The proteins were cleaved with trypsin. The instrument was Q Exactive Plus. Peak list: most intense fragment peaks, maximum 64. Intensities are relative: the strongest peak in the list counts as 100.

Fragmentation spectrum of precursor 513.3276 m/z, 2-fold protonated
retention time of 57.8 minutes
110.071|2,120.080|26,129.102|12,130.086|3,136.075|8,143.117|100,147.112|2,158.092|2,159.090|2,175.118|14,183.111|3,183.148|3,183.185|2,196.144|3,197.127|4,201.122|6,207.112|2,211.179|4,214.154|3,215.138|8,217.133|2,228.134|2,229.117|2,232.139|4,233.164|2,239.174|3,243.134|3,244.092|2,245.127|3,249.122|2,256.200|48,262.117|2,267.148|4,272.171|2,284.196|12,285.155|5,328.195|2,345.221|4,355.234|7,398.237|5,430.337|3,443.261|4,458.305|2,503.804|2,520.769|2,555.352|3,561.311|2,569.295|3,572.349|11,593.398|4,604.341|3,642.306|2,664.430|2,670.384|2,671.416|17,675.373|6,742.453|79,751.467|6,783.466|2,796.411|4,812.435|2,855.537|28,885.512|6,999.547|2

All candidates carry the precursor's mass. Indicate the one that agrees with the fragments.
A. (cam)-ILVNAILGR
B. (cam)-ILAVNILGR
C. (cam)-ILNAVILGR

B

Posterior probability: 0.85
Marked peaks: a1 143.117 | y1-17 158.092 | y1 175.118 | internal NI 228.134 | y2 232.139 | a2 256.200 | b2 284.196 | internal AVN 285.155 | y3-17 328.195 | y3 345.221 | b3 355.234 | internal LAVN 398.237 | y4 458.305 | y5 572.349 | y6 671.416 | y7 742.453 | y8 855.537